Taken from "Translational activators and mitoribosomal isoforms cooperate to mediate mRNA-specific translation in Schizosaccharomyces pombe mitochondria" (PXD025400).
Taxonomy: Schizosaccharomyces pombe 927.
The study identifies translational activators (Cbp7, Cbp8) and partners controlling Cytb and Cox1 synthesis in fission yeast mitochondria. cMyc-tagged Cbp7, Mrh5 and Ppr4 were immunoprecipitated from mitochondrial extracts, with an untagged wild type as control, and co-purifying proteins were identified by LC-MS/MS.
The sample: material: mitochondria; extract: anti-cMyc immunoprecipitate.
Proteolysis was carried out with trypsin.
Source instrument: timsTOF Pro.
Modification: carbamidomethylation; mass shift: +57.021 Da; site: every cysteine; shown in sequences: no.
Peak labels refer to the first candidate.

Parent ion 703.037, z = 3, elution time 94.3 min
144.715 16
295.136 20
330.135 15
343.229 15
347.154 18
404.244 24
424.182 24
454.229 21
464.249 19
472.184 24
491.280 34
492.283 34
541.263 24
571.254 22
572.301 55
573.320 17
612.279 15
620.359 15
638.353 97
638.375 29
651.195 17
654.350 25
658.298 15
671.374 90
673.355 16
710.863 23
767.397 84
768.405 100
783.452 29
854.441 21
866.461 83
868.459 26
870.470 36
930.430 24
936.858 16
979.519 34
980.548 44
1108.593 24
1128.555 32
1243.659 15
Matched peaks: y5 491.280, y6 638.353, y7 767.397, y8 866.461, y10 1108.593, y14++ 768.405, b6 572.301, b7 671.374, b9 870.470, b11 1128.555, b7-NH3 654.350
Best match: ISGLSNVQAEELVEFSSGIK
Conf.: secure
Mods: none
Formula: C92H151N23O33
Calculated mass: 2106.0845 Da
Intensity explained: 51%
Bonds covered: 9 of 19
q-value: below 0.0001
Order not fixed by the main ion series: I1-N6, Q8-A9, S16-K20